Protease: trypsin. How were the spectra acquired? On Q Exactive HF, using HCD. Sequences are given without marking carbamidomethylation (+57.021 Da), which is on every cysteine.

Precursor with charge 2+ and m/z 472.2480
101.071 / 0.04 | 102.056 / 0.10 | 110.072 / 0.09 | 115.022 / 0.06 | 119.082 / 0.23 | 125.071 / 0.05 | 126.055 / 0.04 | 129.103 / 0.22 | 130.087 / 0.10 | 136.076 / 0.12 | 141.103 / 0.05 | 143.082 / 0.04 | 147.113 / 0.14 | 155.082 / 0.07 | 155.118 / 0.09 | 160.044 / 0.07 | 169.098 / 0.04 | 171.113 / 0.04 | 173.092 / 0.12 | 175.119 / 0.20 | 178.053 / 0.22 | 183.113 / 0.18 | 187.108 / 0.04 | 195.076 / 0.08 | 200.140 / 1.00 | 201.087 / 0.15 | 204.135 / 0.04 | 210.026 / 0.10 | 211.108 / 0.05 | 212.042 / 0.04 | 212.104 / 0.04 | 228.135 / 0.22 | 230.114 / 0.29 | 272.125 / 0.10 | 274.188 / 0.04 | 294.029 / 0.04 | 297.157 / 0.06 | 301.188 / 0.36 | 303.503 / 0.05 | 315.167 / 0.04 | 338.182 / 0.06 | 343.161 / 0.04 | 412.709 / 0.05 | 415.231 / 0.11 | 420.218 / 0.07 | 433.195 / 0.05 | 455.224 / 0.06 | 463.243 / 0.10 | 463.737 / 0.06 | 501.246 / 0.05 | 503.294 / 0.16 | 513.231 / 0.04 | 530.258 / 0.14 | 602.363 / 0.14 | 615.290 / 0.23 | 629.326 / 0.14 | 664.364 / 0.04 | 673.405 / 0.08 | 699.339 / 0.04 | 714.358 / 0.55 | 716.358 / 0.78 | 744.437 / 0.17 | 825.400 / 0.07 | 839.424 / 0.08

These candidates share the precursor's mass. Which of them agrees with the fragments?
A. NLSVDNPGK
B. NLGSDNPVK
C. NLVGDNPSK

NLSVDNPGK, option A. b and y ions matched: 9 for A, 4 for B and 4 for C.

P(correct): 99%
What each peak is:
200.140 a(2)
716.358 y(7)
301.188 y(3)
129.103 y(1)-H2O
228.135 b(2)
530.258 y(5)
147.113 y(1)
629.326 y(6)
415.231 y(4)
463.243 precursor-H2O++
130.087 y(1)-NH3
155.082 internal PG
463.737 precursor-NH3++
297.157 b(3)-H2O
211.108 b(2)-NH3
513.231 y(5)-NH3
187.108 y(2)-NH3
204.135 y(2)
699.339 y(7)-NH3
212.104 internal NP
315.167 b(3)